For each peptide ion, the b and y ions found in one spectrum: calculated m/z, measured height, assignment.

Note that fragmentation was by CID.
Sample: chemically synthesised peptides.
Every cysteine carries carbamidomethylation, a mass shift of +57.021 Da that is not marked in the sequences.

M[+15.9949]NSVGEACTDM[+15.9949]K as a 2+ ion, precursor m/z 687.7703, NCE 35
262.086(19.0) = b2
294.148(11.6) = y2
349.118(9.8) = b3
371.149(0.1) = y6^2+
409.175(6.4) = y3
435.670(0.1) = y7^2+
448.186(8.9) = b4
464.181(0.7) = y8^2+
505.208(2.8) = b5
510.223(10.9) = y4
513.715(1.8) = y9^2+
557.231(1.9) = y10^2+
614.253(1.5) = y11^2+
634.250(13.4) = b6
670.253(40.7) = y5
705.287(3.8) = b7
741.291(39.0) = y6
865.318(2.8) = b8
870.333(11.6) = y7
927.355(100.0) = y8
966.366(2.1) = b9
1026.423(28.4) = y9
1081.392(14.5) = b10
1113.455(17.4) = y10
1227.498(1.1) = y11
1228.428(3.2) = b11

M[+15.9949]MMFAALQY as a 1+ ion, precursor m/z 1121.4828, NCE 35
410.124(2.5) = b3
423.224(1.5) = y3
494.261(1.8) = y4
557.192(4.0) = b4
565.298(3.8) = y5
628.229(11.3) = b5
699.266(31.4) = b6
712.366(6.7) = y6
812.350(82.8) = b7
843.407(5.3) = y7
940.409(100.0) = b8
974.447(0.7) = y8

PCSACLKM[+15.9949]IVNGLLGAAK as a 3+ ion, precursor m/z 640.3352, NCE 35
218.150(3.7) = y2
230.150(5.6) = y5^2+
258.091(15.1) = b2
289.187(2.2) = y3
315.203(0.7) = y7^2+
345.123(6.3) = b3
346.208(10.3) = y4
372.224(1.4) = y8^2+
409.188(1.5) = b7^2+
416.160(7.0) = b4
459.293(10.7) = y5
478.300(1.8) = y10^2+
482.706(8.9) = b8^2+
539.248(18.6) = b9^2+
551.818(14.0) = y11^2+
572.377(9.8) = y6
576.190(10.2) = b5
588.782(11.5) = b10^2+
615.866(6.9) = y12^2+
629.398(38.5) = y7
672.408(7.2) = y13^2+
674.315(3.5) = b12^2+
689.275(29.7) = b6
730.857(5.6) = b13^2+
743.441(68.8) = y8
752.423(10.0) = y14^2+
787.399(4.9) = b14^2+
787.941(16.3) = y15^2+
817.370(29.4) = b7
831.458(100.0) = y16^2+
842.509(42.0) = y9
851.428(3.9) = b16^2+
886.946(5.3) = b17^2+
911.473(43.5) = y17^2+
955.594(15.8) = y10
964.405(2.0) = b8
1077.489(1.7) = b9
1102.629(11.7) = y11
1176.557(1.6) = b10
1230.724(0.4) = y12
1290.600(0.1) = b11
1343.808(0.4) = y13
1347.622(0.3) = b12

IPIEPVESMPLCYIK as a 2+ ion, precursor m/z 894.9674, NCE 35
260.197(0.5) = y2
324.228(2.3) = b3
423.260(2.6) = y3
453.271(21.9) = b4
506.254(1.7) = y8^2+
550.324(1.3) = b5
570.775(0.3) = y9^2+
583.291(3.7) = y4
620.309(0.6) = y10^2+
649.392(3.9) = b6
668.836(16.2) = y11^2+
696.375(0.9) = y5
733.357(3.8) = y12^2+
778.435(6.1) = b7
789.899(1.3) = y13^2+
793.428(28.4) = y6
838.425(44.7) = y14^2+
865.467(2.9) = b8
924.468(7.0) = y7
996.507(10.1) = b9
1011.500(17.5) = y8
1093.560(0.5) = b10
1140.543(14.3) = y9
1206.644(2.4) = b11
1239.611(4.3) = y10
1336.664(100.0) = y11
1366.675(2.6) = b12
1465.707(14.0) = y12
1529.738(3.2) = b13
1578.791(7.1) = y13
1642.822(2.2) = b14
1675.843(0.6) = y14

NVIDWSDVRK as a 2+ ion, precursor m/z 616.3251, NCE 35
214.119(22.3) = b2
303.214(5.1) = y2
327.203(17.5) = b3
395.714(17.9) = y6^2+
402.282(40.9) = y3
442.230(14.6) = b4
453.227(7.0) = y7^2+
509.769(100.0) = y8^2+
517.309(10.4) = y4
543.272(2.3) = b9^2+
559.304(12.6) = y9^2+
604.341(26.0) = y5
628.309(5.3) = b5
715.341(2.5) = b6
790.421(65.6) = y6
830.368(9.3) = b7
905.448(69.9) = y7
929.436(1.3) = b8
1018.532(58.7) = y8
1085.537(5.9) = b9
1117.600(0.2) = y9

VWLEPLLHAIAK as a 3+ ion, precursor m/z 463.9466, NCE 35
147.113(0.1) = y1
166.121(0.1) = y3^2+
201.639(0.1) = y4^2+
218.150(0.3) = y2
270.169(0.4) = y5^2+
286.155(17.4) = b2
326.711(0.3) = y6^2+
331.234(0.2) = y3
383.253(0.1) = y7^2+
399.239(1.7) = b3
402.271(0.6) = y4
431.779(26.1) = y8^2+
494.784(0.2) = b8^2+
496.300(2.5) = y9^2+
528.282(0.8) = b4
530.303(0.2) = b9^2+
539.330(1.3) = y5
552.842(100.0) = y10^2+
586.845(0.2) = b10^2+
622.364(0.4) = b11^2+
625.334(0.3) = b5
645.882(16.0) = y11^2+
652.414(1.2) = y6
738.419(0.4) = b6
765.498(0.3) = y7
851.503(0.1) = b7
862.551(4.6) = y8
988.561(0.1) = b8
991.594(0.2) = y9
1059.599(0.1) = b9
1104.678(0.1) = y10

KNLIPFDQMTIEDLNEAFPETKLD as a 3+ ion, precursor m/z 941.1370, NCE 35
351.687(0.6) = y6^2+
356.229(3.8) = b3
357.221(1.4) = b6^2+
375.224(13.1) = y3
425.221(2.1) = y7^2+
469.313(24.5) = b4
476.271(11.0) = y4
525.261(1.2) = y9^2+
544.284(2.8) = b9^2+
566.366(4.7) = b5
582.283(5.4) = y10^2+
594.808(2.8) = b10^2+
605.314(5.1) = y5
651.350(3.6) = b11^2+
696.338(7.2) = y12^2+
702.367(100.0) = y6
713.434(3.7) = b6
715.871(3.9) = b12^2+
773.385(9.1) = b13^2+
817.401(36.1) = y14^2+
828.461(7.4) = b7
849.435(43.0) = y7
867.925(7.3) = y15^2+
886.948(17.4) = b15^2+
920.472(43.2) = y8
933.445(2.3) = y16^2+
951.469(5.8) = b16^2+
986.988(21.0) = b17^2+
997.475(5.7) = y17^2+
1049.515(6.9) = y9
1054.988(1.9) = y18^2+
1060.522(94.0) = b18^2+
1087.560(4.6) = b9
1109.048(9.3) = b19^2+
1128.522(6.6) = y19^2+
1163.558(8.4) = y10
1173.570(24.3) = b20^2+
1177.049(47.3) = y20^2+
1188.608(5.9) = b10
1224.094(49.1) = b21^2+
1233.591(4.5) = y21^2+
1276.642(10.4) = y11
1288.141(60.2) = b22^2+
1290.133(6.6) = y22^2+
1301.692(3.2) = b11
1391.669(2.8) = y12
1430.735(3.4) = b12
1520.712(6.4) = y13
1545.762(2.7) = b13
1633.796(2.8) = y14
1658.846(0.4) = b14

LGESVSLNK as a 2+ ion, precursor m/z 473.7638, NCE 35
147.113(3.0) = y1
171.113(32.7) = b2
261.156(18.0) = y2
300.155(33.6) = b3
324.190(0.3) = y6^2+
374.240(16.0) = y3
387.187(18.2) = b4
388.711(9.5) = y7^2+
417.222(3.0) = y8^2+
461.272(100.0) = y4
486.256(16.9) = b5
560.340(37.4) = y5
573.288(4.1) = b6
647.372(93.2) = y6
686.372(4.8) = b7
776.415(65.4) = y7
800.415(5.4) = b8
833.436(60.3) = y8

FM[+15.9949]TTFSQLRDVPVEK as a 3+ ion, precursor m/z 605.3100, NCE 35
188.116(0.1) = y3^2+
276.155(0.6) = y2
286.176(0.2) = y5^2+
295.111(8.6) = b2
375.224(0.2) = y3
396.159(1.7) = b3
421.740(0.4) = y7^2+
472.277(1.8) = y4
478.282(0.6) = y8^2+
497.206(0.4) = b4
542.311(0.7) = y9^2+
564.779(0.5) = b9^2+
571.345(2.5) = y5
585.828(2.9) = y10^2+
622.292(0.8) = b10^2+
659.362(8.5) = y11^2+
671.827(0.2) = b11^2+
686.372(0.4) = y6
709.886(15.8) = y12^2+
720.353(0.5) = b12^2+
731.307(0.1) = b6
760.409(100.0) = y13^2+
769.887(0.5) = b13^2+
833.927(6.0) = y14^2+
834.409(6.0) = b14^2+
842.473(0.3) = y7
859.365(0.5) = b7
955.557(0.1) = y8
972.450(0.1) = b8
1083.616(0.1) = y9
1128.551(0.1) = b9
1170.648(0.1) = y10
1342.646(0.2) = b11
1418.764(0.1) = y12

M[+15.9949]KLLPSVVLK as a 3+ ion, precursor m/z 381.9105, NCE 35
138.572(0.1) = b2^2+
147.113(3.6) = y1
180.136(1.4) = y3^2+
195.114(0.4) = b3^2+
229.670(10.5) = y4^2+
251.657(27.9) = b4^2+
260.197(6.7) = y2
273.186(0.5) = y5^2+
276.138(5.0) = b2
300.183(9.5) = b5^2+
321.713(100.0) = y6^2+
343.699(13.0) = b6^2+
359.265(35.8) = y3
378.255(0.1) = y7^2+
389.222(22.0) = b3
393.233(7.2) = b7^2+
434.797(2.8) = y8^2+
442.767(7.7) = b8^2+
458.334(12.6) = y4
498.844(2.7) = y9^2+
499.309(5.4) = b9^2+
502.306(81.8) = b4
545.366(15.8) = y5
599.359(0.6) = b5
642.419(22.8) = y6
686.391(3.6) = b6
755.503(0.1) = y7
785.459(1.5) = b7
868.587(0.2) = y8
884.527(0.2) = b8